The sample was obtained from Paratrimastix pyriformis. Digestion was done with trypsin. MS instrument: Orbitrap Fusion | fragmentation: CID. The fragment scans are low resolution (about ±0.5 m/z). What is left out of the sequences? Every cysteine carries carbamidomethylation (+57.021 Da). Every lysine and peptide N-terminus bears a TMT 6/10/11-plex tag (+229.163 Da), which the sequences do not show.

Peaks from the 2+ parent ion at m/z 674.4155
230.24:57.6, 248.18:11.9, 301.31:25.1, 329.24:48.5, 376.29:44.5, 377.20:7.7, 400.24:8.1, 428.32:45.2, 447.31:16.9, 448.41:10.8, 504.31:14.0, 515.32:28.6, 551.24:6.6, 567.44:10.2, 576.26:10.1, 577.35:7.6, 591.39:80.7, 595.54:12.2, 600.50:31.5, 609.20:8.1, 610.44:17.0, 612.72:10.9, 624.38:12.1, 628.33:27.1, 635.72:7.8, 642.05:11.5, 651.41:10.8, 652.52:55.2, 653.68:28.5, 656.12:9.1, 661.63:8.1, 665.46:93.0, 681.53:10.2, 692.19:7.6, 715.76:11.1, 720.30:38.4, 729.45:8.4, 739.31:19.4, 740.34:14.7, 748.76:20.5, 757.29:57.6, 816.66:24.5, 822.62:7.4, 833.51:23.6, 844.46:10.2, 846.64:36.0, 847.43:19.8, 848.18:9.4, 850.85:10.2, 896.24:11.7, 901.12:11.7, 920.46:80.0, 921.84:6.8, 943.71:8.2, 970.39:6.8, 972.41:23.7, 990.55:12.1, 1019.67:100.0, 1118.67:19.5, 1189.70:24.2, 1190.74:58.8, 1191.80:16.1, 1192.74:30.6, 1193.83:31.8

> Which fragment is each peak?
376.29 y1+ +K | 504.31 y2+ +Q | 591.39 y3+ +S | 720.30 y4+ +E | 833.51 y5+ +L | 920.46 y6+ +S | 1019.67 y7+ +V | 329.24 b1+ +V | 428.32 b2+ +V | 515.32 b3+ +S | 628.33 b4+ +L | 844.46 b6+ +ES | 972.41 b7+ +Q | 610.44 b4-H2O+ | 301.31 a1+ | 400.24 a2+ | 729.45 a5+ | 665.46 precursor-H2O++ | 377.20 y1+ iso1

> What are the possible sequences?
VVSLESQK
Probability correct: 0.99

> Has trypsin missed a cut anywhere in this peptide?
None present.

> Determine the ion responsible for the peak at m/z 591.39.
The peak at m/z 591.39 is the ion y3+, which here means the last 3 residues (SQK), charge 1+.

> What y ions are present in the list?
y1, y2, y3, y4, y5, y6 and y7.